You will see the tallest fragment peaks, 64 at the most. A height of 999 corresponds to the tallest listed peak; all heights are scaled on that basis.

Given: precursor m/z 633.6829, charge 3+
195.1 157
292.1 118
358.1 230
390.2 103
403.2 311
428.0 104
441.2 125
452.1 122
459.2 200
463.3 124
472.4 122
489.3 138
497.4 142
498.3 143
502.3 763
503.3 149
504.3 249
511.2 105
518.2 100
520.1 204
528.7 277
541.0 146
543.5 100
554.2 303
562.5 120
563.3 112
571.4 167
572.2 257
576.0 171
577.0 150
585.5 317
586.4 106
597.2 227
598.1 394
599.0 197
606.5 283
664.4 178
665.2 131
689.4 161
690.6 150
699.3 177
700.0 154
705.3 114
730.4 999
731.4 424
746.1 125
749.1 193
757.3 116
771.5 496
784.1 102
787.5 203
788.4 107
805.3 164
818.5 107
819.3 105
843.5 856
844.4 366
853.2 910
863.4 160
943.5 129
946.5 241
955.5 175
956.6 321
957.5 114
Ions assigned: y6+ (730.4), y14++ (853.2), y7+ (843.5), y4+ (502.3), y13++ (771.5), y6+ 13C (731.4), y7+ 13C (844.4), y8+ (956.6), b10++ (585.5), y3+ (403.2), b5-H2O+ (554.2), b9++ (528.7), b5+ (572.2), b3+ (358.1), b4+ (459.2), b13++ (749.1), y11++ (664.4), b12++ (699.3), b15++ (863.4), b2+ (195.1), y4+ 13C (503.3), b8+ (943.5), b8-H2O++ (463.3), b8++ (472.4), b7+ (757.3), y8+ 13C (957.5)
Possible peptides:
1. GHYTIGKE[Carbamidomethyl]IIDLVLDR	tentative
2. GHYTIGK[Carbamidomethyl]EIIDLVLDR	doubtful
Observed mass: 1898.027 Da

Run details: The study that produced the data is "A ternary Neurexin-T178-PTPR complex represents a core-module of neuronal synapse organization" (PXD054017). The study covers Mus musculus and Rattus norvegicus. Recorded for this sample: material: brain membrane fraction; treatment: affinity purification with anti-NRX1A; method: Orbitrap Elite, CID top10. Protein digestion was performed with trypsin. Low-resolution MS/MS; allow 0.5 m/z on fragment masses.